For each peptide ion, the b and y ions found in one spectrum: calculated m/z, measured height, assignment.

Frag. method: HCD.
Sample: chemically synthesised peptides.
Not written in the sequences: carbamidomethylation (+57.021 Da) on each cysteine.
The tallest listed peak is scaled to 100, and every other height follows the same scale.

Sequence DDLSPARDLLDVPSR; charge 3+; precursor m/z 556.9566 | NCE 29
• picco 175.12: 3.0 "y1"
• picco 180.11: 2.1 "y3(2+)"
• picco 229.64: 0.6 "y4(2+)"
• picco 231.06: 14.9 "b2"
• picco 262.15: 0.6 "y2"
• picco 343.70: 0.6 "y6(2+)"
• picco 344.15: 12.6 "b3"
• picco 359.20: 19.0 "y3"
• picco 431.18: 9.3 "b4"
• picco 435.70: 0.7 "b8(2+)"
• picco 458.27: 28.2 "y4"
• picco 492.24: 0.9 "b9(2+)"
• picco 535.80: 0.7 "y9(2+)"
• picco 548.79: 0.6 "b10(2+)"
• picco 571.32: 2.3 "y10(2+)"
• picco 573.30: 20.5 "y5"
• picco 606.30: 0.4 "b11(2+)"
• picco 619.85: 100.0 "y11(2+)"
• picco 655.83: 0.1 "b12(2+)"
• picco 663.36: 79.5 "y12(2+)"
• picco 686.38: 5.7 "y6"
• picco 719.90: 26.2 "y13(2+)"
• picco 755.37: 0.5 "b7"
• picco 777.42: 0.8 "y14(2+)"
• picco 799.47: 1.0 "y7"
• picco 870.40: 3.4 "b8"
• picco 914.49: 0.7 "y8"
• picco 983.48: 5.9 "b9"
• picco 1096.56: 0.8 "b10"
• picco 1211.59: 3.0 "b11"
• picco 1310.66: 0.2 "b12"

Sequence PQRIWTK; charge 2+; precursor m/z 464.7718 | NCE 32
• picco 147.11: 100.0 "y1"
• picco 226.12: 20.3 "b2"
• picco 248.16: 36.7 "y2"
• picco 341.20: 18.2 "b5(2+)"
• picco 382.22: 17.6 "b3"
• picco 391.72: 16.8 "b6(2+)"
• picco 434.24: 23.4 "y3"
• picco 495.30: 22.7 "b4"
• picco 681.38: 47.6 "b5"
• picco 703.42: 18.4 "y5"
• picco 782.43: 36.2 "b6"
• picco 831.48: 40.7 "y6"

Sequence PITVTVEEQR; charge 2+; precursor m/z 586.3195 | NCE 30
• picco 175.12: 23.9 "y1"
• picco 211.14: 53.2 "b2"
• picco 303.18: 10.5 "y2"
• picco 312.19: 29.1 "b3"
• picco 432.22: 9.4 "y3"
• picco 561.26: 12.6 "y4"
• picco 660.33: 19.5 "y5"
• picco 761.38: 52.6 "y6"
• picco 860.45: 29.1 "y7"
• picco 961.49: 100.0 "y8"
• picco 1074.58: 10.9 "y9"

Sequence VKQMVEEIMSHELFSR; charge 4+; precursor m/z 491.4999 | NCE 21
• picco 175.12: 1.9 "y1"
• picco 228.17: 2.7 "b2"
• picco 244.14: 2.6 "b4(2+)"
• picco 293.67: 11.2 "b5(2+)"
• picco 358.19: 13.2 "b6(2+)"
• picco 373.86: 18.4 "y9(3+)"
• picco 394.71: 7.9 "y6(2+)"
• picco 409.22: 12.7 "y3"
• picco 422.72: 12.0 "b7(2+)"
• picco 438.22: 28.1 "b11(3+)"
• picco 438.22: 28.1 "y7(2+)"
• picco 459.89: 11.1 "y11(3+)"
• picco 487.27: 64.1 "b4"
• picco 492.91: 10.2 "y12(3+)"
• picco 503.74: 95.4 "y8(2+)"
• picco 560.28: 69.9 "y9(2+)"
• picco 586.34: 16.8 "b5"
• picco 621.97: 22.1 "y15(3+)"
• picco 624.81: 86.0 "y10(2+)"
• picco 651.35: 4.4 "y5"
• picco 689.33: 100.0 "y11(2+)"
• picco 715.38: 4.7 "b6"
• picco 738.86: 8.7 "y12(2+)"
• picco 844.42: 14.5 "b7"
• picco 875.44: 3.7 "y7"

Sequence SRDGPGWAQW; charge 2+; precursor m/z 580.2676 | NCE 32
• picco 205.10: 91.8 "y1"
• picco 244.14: 3.9 "b2"
• picco 333.16: 14.3 "y2"
• picco 359.17: 8.1 "b3"
• picco 378.67: 17.2 "b7(2+)"
• picco 404.19: 3.9 "y3"
• picco 414.19: 20.1 "b8(2+)"
• picco 416.19: 8.1 "b4"
• picco 478.22: 6.5 "b9(2+)"
• picco 570.26: 35.0 "b6"
• picco 756.34: 89.9 "b7"
• picco 827.38: 93.5 "b8"
• picco 955.44: 100.0 "b9"

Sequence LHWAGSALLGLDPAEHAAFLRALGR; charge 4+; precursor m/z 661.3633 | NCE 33
• picco 175.12: 6.8 "y1"
• picco 251.15: 26.5 "b2"
• picco 283.15: 6.5 "b5(2+)"
• picco 362.18: 3.1 "b7(2+)"
• picco 418.72: 4.2 "b8(2+)"
• picco 437.23: 8.0 "b3"
• picco 470.27: 36.3 "y13(3+)"
• picco 475.27: 2.7 "b9(2+)"
• picco 503.78: 3.9 "b10(2+)"
• picco 508.27: 3.8 "b4"
• picco 508.61: 5.6 "y14(3+)"
• picco 546.30: 3.5 "y15(3+)"
• picco 556.33: 10.1 "y10(2+)"
• picco 560.32: 1.6 "b11(2+)"
• picco 565.31: 4.7 "y16(3+)"
• picco 603.00: 2.6 "y17(3+)"
• picco 620.85: 5.8 "y11(2+)"
• picco 640.70: 2.0 "y18(3+)"
• picco 656.37: 12.0 "y12(2+)"
• picco 666.36: 2.4 "b13(2+)"
• picco 704.89: 100.0 "y13(2+)"
• picco 723.36: 18.6 "b7"
• picco 762.41: 24.2 "y14(2+)"
• picco 804.44: 2.5 "b23(3+)"
• picco 818.95: 8.2 "y15(2+)"
• picco 823.44: 2.4 "b24(3+)"
• picco 836.44: 24.1 "b8"
• picco 847.46: 46.9 "y16(2+)"
• picco 904.00: 12.6 "y17(2+)"
• picco 949.53: 5.1 "b9"
• picco 1006.55: 7.5 "b10"

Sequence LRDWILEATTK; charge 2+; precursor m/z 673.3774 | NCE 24
• picco 147.11: 63.8 "y1"
• picco 248.16: 85.4 "y2"
• picco 270.19: 25.2 "b2"
• picco 349.21: 55.1 "y3"
• picco 385.22: 35.5 "b3"
• picco 420.25: 100.0 "y4"
• picco 463.76: 12.4 "b7(2+)"
• picco 499.28: 14.2 "b8(2+)"
• picco 549.29: 35.8 "y5"
• picco 549.80: 10.7 "b9(2+)"
• picco 571.30: 9.2 "b4"
• picco 662.37: 39.6 "y6"
• picco 684.38: 35.8 "b5"
• picco 775.46: 7.2 "y7"
• picco 797.47: 49.0 "b6"
• picco 926.51: 99.8 "b7"
• picco 961.54: 24.4 "y8"
• picco 997.55: 61.5 "b8"
• picco 1076.56: 41.1 "y9"
• picco 1098.59: 73.0 "b9"
• picco 1199.64: 53.5 "b10"

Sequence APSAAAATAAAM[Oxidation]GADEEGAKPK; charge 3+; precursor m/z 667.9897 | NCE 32
• picco 147.11: 27.3 "y1"
• picco 169.10: 100.0 "b2"
• picco 244.17: 93.8 "y2"
• picco 256.13: 53.8 "b3"
• picco 327.17: 44.2 "b4"
• picco 398.20: 27.9 "b5"
• picco 469.24: 36.5 "b6"
• picco 500.32: 34.9 "y5"
• picco 540.28: 32.8 "b7"
• picco 574.77: 26.3 "y11(2+)"
• picco 641.33: 25.0 "b8"
• picco 645.80: 36.0 "y13(2+)"
• picco 712.36: 32.7 "b9"
• picco 731.85: 38.6 "y15(2+)"
• picco 767.36: 46.6 "y16(2+)"
• picco 783.40: 55.1 "b10"
• picco 802.88: 52.3 "y17(2+)"
• picco 838.40: 27.3 "y18(2+)"
• picco 854.44: 38.0 "b11"
• picco 873.43: 58.3 "y8"
• picco 873.92: 33.5 "y19(2+)"
• picco 917.44: 85.8 "y20(2+)"
• picco 1001.47: 97.9 "b12"
• picco 1001.49: 97.9 "y10"
• picco 1219.56: 36.9 "y12"

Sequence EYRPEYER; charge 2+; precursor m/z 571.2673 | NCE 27
• picco 175.12: 19.0 "y1"
• picco 293.11: 1.2 "b2"
• picco 304.16: 1.2 "y2"
• picco 338.16: 0.4 "b5(2+)"
• picco 347.16: 4.2 "y5(2+)"
• picco 419.69: 0.4 "b6(2+)"
• picco 425.21: 2.5 "y6(2+)"
• picco 449.21: 7.4 "b3"
• picco 467.22: 7.9 "y3"
• picco 484.21: 0.2 "b7(2+)"
• picco 506.75: 100.0 "y7(2+)"
• picco 546.27: 0.8 "b4"
• picco 596.27: 0.6 "y4"
• picco 675.31: 6.8 "b5"
• picco 693.32: 17.5 "y5"
• picco 838.37: 2.9 "b6"
• picco 967.42: 11.4 "b7"

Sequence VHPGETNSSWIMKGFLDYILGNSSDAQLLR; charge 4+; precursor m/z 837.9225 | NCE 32
• picco 175.12: 27.1 "y1"
• picco 237.13: 100.0 "b2"
• picco 288.20: 16.6 "y2"
• picco 334.19: 1.2 "b3"
• picco 391.21: 1.1 "b4"
• picco 401.29: 16.2 "y3"
• picco 411.69: 1.1 "b8(2+)"
• picco 445.24: 2.4 "y8(2+)"
• picco 455.21: 0.9 "b9(2+)"
• picco 502.26: 2.8 "y9(2+)"
• picco 520.25: 3.2 "b5"
• picco 529.35: 14.3 "y4"
• picco 530.77: 1.3 "y10(2+)"
• picco 548.25: 3.4 "b10(2+)"
• picco 587.31: 9.7 "y11(2+)"
• picco 600.38: 35.6 "y5"
• picco 604.79: 4.0 "b11(2+)"
• picco 621.30: 1.2 "b6"
• picco 633.97: 1.0 "b17(3+)"
• picco 670.31: 1.3 "b12(2+)"
• picco 715.41: 25.2 "y6"
• picco 725.39: 5.6 "y13(2+)"
• picco 734.36: 1.2 "b13(2+)"
• picco 735.34: 3.5 "b7"
• picco 762.87: 1.9 "b14(2+)"
• picco 802.44: 46.1 "y7"
• picco 822.37: 5.2 "b8"
• picco 836.40: 4.7 "b15(2+)"
• picco 839.44: 1.2 "y15(2+)"
• picco 889.47: 30.1 "y8"
• picco 892.94: 5.1 "b16(2+)"
• picco 909.41: 5.5 "b9"
• picco 950.46: 44.8 "b17(2+)"
• picco 1003.52: 26.4 "y9"
• picco 1005.54: 3.6 "y18(2+)"
• picco 1031.99: 30.3 "b18(2+)"
• picco 1060.54: 71.4 "y10"
• picco 1088.53: 14.8 "b19(2+)"
• picco 1095.49: 9.6 "b10"
• picco 1145.07: 2.1 "b20(2+)"
• picco 1173.62: 27.2 "y11"
• picco 1208.57: 15.8 "b11"
• picco 1230.60: 1.5 "b22(2+)"
• picco 1286.71: 1.5 "y12"
• picco 1339.61: 13.1 "b12"
• picco 1467.70: 1.4 "b13"

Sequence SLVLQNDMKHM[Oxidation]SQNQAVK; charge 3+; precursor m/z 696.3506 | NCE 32
• picco 147.11: 28.3 "y1"
• picco 201.12: 100.0 "b2"
• picco 246.18: 9.3 "y2"
• picco 300.19: 32.5 "b3"
• picco 529.76: 11.6 "y9(2+)"
• picco 657.32: 9.0 "b11(2+)"
• picco 659.32: 13.1 "y11(2+)"
• picco 773.86: 31.3 "y13(2+)"
• picco 837.89: 24.9 "y14(2+)"
• picco 894.43: 58.3 "y15(2+)"
• picco 943.96: 27.3 "y16(2+)"
• picco 1058.50: 13.7 "y9"

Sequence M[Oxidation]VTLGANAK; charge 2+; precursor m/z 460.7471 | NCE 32
• picco 147.11: 11.1 "y1"
• picco 218.15: 13.4 "y2"
• picco 247.11: 38.5 "b2"
• picco 287.17: 2.4 "y6(2+)"
• picco 332.19: 19.7 "y3"
• picco 337.70: 0.7 "y7(2+)"
• picco 348.16: 12.9 "b3"
• picco 403.23: 11.9 "y4"
• picco 460.25: 74.7 "y5"
• picco 518.26: 0.9 "b5"
• picco 573.34: 38.1 "y6"
• picco 674.38: 100.0 "y7"
• picco 703.34: 0.6 "b7"
• picco 773.45: 10.2 "y8"

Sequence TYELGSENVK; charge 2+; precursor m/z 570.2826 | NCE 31
• picco 147.11: 18.7 "y1"
• picco 265.12: 76.5 "b2"
• picco 360.22: 7.8 "y3"
• picco 394.16: 41.9 "b3"
• picco 489.27: 5.1 "y4"
• picco 507.24: 3.9 "b4"
• picco 564.27: 4.7 "b5"
• picco 576.30: 12.9 "y5"
• picco 633.32: 84.2 "y6"
• picco 746.40: 61.4 "y7"
• picco 875.45: 100.0 "y8"
• picco 1038.51: 4.3 "y9"

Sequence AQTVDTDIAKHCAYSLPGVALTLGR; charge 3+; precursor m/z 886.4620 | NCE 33
• picco 175.12: 7.4 "y1"
• picco 200.10: 34.8 "b2"
• picco 232.14: 2.1 "y2"
• picco 301.15: 17.7 "b3"
• picco 345.22: 2.1 "y3"
• picco 442.27: 8.8 "y9(2+)"
• picco 446.27: 6.4 "y4"
• picco 559.36: 6.4 "y5"
• picco 630.39: 13.2 "y6"
• picco 729.46: 5.7 "y7"
• picco 731.32: 3.0 "b7"
• picco 786.48: 12.6 "y8"
• picco 807.92: 5.5 "y15(2+)"
• picco 844.40: 3.6 "b8"
• picco 871.97: 2.8 "y16(2+)"
• picco 883.54: 100.0 "y9"
• picco 907.49: 2.1 "y17(2+)"
• picco 964.03: 4.2 "y18(2+)"
• picco 996.62: 8.1 "y10"
• picco 1021.55: 2.7 "y19(2+)"
• picco 1072.07: 3.3 "y20(2+)"
• picco 1083.65: 17.1 "y11"
• picco 1129.58: 5.1 "y21(2+)"
• picco 1179.12: 4.6 "y22(2+)"
• picco 1229.64: 8.3 "y23(2+)"
• picco 1246.72: 10.7 "y12"
• picco 1317.75: 12.8 "y13"
• picco 1477.78: 12.9 "y14"
• picco 1614.84: 10.7 "y15"
• picco 1813.97: 1.6 "y17"